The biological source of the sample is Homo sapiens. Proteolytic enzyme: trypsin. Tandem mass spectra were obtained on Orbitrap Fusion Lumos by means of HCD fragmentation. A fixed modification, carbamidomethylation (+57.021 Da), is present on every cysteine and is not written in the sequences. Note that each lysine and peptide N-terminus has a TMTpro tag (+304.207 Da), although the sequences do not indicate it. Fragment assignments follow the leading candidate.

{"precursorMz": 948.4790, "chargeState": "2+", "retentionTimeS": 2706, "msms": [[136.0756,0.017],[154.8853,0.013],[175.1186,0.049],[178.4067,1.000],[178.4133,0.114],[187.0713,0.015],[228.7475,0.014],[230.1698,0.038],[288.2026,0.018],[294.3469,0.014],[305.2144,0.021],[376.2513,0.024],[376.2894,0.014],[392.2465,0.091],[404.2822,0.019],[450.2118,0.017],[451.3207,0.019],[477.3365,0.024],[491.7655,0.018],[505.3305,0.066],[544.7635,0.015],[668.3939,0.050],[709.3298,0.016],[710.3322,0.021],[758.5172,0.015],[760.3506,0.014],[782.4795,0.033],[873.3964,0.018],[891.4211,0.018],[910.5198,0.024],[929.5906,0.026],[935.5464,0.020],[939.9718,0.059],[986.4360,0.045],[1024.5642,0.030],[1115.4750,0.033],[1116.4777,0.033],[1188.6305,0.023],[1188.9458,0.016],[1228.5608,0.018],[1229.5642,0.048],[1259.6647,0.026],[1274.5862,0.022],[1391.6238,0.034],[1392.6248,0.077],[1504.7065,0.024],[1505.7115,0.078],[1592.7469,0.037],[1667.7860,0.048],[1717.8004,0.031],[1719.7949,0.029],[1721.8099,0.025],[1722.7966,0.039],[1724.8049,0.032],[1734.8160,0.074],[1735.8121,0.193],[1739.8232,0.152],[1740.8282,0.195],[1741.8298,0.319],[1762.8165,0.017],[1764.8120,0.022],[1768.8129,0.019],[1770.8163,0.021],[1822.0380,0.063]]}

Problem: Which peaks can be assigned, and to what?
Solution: y(1) = 175.12 | y(4) = 450.21 | y(7) = 709.33 | y(9) = 986.44 | y(10) = 1115.48 | y(11) = 1228.56 | y(12) = 1391.62 | y(13) = 1504.71 | b(1) = 392.25 | b(2) = 505.33 | b(3) = 668.39 | b(5) = 910.52 | b(6) = 1024.56 | a(2) = 477.34 | precursor-NH3(2+) = 939.97 | immonium Y = 136.08 | intact tag = 305.21 | y(10) iso1 = 1116.48

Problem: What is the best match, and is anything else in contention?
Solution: SIYLENYATSMGSR 99%

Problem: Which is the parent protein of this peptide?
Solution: T-complex protein 1 subunit alpha (TCP1, P17987), residues 420 to 433.

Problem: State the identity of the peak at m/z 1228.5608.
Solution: Ion y(11) is the peak at m/z 1228.5608: the last 11 residues (LENYATSMGSR), charge 1+.

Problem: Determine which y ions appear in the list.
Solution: y1, y4, y7, y9, y10, y11, y12 and y13.